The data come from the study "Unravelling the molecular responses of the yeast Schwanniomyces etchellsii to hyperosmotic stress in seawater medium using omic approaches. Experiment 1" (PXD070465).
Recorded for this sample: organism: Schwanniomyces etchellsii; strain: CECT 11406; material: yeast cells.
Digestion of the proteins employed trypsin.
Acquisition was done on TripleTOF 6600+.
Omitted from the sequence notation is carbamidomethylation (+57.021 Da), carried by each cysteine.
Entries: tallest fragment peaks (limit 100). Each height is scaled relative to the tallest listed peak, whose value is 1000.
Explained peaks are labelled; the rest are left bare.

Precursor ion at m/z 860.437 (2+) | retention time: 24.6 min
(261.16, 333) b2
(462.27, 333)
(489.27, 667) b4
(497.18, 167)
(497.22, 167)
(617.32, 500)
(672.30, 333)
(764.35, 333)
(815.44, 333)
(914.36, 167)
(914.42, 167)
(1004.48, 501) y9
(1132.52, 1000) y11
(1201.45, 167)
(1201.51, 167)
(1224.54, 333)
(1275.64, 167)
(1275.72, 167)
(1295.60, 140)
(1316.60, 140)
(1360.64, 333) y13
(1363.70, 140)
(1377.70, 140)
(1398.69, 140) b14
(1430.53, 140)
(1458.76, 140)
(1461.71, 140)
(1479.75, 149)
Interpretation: LFVEVGAPGSNPETFR (prob. 0.90)
Formula: C78H118N20O24
Calculated monoisotopic mass: 1718.8628 Da
Matched intensity: 39%
Bonds covered: 6 of 15
Neutral mass: 1718.859 Da
Order not fixed by the main ion series: L1-F2, G6-A7, P8-T14, F15-R16